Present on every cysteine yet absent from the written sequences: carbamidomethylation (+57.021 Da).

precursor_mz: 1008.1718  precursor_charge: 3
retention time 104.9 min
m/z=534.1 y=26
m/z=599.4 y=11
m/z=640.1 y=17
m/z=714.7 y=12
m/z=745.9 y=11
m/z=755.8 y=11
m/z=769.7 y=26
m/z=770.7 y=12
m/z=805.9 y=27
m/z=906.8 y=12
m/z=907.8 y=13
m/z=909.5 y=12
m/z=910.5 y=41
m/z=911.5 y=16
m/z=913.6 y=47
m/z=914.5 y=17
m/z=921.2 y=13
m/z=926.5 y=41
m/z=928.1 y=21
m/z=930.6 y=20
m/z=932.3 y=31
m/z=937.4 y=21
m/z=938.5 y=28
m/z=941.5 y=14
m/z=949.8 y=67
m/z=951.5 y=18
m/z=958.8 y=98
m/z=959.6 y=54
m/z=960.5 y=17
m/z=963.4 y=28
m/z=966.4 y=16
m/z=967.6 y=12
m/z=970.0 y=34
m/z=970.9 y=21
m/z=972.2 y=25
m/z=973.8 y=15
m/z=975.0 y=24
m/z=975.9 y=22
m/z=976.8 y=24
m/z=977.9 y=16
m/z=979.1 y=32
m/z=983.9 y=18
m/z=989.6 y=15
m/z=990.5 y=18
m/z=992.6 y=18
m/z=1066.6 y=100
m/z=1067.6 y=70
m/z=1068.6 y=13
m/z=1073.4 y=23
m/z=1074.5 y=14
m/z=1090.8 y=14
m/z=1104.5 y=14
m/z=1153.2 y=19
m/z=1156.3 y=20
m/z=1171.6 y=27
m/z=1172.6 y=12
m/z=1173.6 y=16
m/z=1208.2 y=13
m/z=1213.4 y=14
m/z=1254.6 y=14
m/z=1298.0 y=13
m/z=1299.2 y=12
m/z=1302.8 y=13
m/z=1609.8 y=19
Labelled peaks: 599.4 y6, 769.7 y8 +GL, 1066.6 y11 +PEA, 534.1 y11 2+, 926.5 y18 2+, 1171.6 b12, 755.8 b15 2+ +PLE, 1609.8 b16 +V, 805.9 b16 2+, 979.1 b19 2+ +SFL, 1156.3 b23 2+, 1298.0 b26 2+ +LAV, 951.5 y10-H2O, 910.5 b11-H3PO4, 990.5 b11-H2O, 913.6 b18-H2O 2+, 970.0 b19-H2O 2+, 770.7 y8 13C, 911.5 b11-H3PO4 13C, 1067.6 y11 13C, 1172.6 b12 13C
Leading candidate: GSALSGASS(ph)PLYPLEVSFLPEAGLAVQGPK, 35%; GSALSGAS(ph)SPLYPLEVSFLPEAGLAVQGPK, 10%; GSALS(ph)GASSPLYPLEVSFLPEAGLAVQGPK, 5%; GS(ph)ALSGASSPLYPLEVSFLPEAGLAVQGPK, 5%
Neutral mass: 3021.494 Da

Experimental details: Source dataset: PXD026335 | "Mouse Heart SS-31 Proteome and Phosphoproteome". The sample analysed here came from Mus musculus. The sample: material: heart; extract: phosphopeptide enrichment (Fe-IMAC); method: LTQ Orbitrap Velos, CID ion trap MS/MS. Digested with trypsin. Dissociation method: CID. The fragment scans are low resolution (about ±0.5 m/z).